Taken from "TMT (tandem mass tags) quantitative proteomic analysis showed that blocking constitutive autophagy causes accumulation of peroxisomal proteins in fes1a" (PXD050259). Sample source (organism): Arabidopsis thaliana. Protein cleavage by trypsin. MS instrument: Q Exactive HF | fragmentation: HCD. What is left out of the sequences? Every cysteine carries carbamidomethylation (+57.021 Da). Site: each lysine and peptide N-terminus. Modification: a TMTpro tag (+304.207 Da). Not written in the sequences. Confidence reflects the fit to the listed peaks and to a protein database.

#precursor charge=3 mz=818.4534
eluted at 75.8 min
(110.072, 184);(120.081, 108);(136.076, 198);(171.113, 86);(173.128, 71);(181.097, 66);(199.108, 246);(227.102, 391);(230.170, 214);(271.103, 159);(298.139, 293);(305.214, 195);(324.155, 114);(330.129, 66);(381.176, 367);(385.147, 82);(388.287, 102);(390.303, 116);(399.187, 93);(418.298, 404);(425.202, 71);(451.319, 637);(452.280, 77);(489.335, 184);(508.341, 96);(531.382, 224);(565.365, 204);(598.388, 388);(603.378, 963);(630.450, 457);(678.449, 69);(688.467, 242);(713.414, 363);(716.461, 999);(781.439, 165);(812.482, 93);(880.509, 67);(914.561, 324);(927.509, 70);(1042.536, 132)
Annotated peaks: 451.32 -> y1 | 598.39 -> y2 | 713.41 -> y3 | 812.48 -> y4 | 927.51 -> y5 | 1042.54 -> y6 | 418.30 -> b1 | 489.34 -> b2 | 603.38 -> b3 | 716.46 -> b4 | 914.56 -> b6 | 390.30 -> a1 | 688.47 -> a4 | 171.11 -> internal-PT-CO | 181.10 -> internal-PT-H2O | 199.11 -> internal-PT | 227.10 -> internal-PE | 298.14 -> internal-PEA | 330.13 -> internal-VDD | 399.19 -> internal-TPEA | 425.20 -> internal-PTPE | 120.08 -> immonium F | 305.21 -> cleaved tag
Best match: LANIPTPEATVDDVDFK
Confidence: 0.99
Molecular formula: C98[13C]14H179N21[15N]4O35; Intensity explained: 70%; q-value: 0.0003; Precursor neutral mass: 2452.338 Da